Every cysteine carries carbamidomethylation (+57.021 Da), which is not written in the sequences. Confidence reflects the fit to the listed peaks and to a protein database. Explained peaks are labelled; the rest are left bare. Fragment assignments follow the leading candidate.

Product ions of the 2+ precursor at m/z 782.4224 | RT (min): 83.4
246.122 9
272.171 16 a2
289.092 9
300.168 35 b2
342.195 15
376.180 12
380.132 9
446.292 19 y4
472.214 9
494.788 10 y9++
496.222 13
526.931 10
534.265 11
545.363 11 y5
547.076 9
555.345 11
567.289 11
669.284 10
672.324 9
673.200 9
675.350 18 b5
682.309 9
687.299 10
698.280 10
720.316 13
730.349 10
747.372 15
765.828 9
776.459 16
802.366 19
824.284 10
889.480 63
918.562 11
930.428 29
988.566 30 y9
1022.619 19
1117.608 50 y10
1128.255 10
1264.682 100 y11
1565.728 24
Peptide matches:
1) LWFEVNTEVVSLK - 99%
Modifications: none; Molecular formula: C74H114N16O21; Monoisotopic mass: 1562.8344 Da; Cleavages seen: 6 of 12; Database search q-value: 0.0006; Residues whose order the peaks leave open: L1-W2, N6-E8, V10-K13

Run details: Proteolysis: trypsin. Instrument = timsTOF Pro.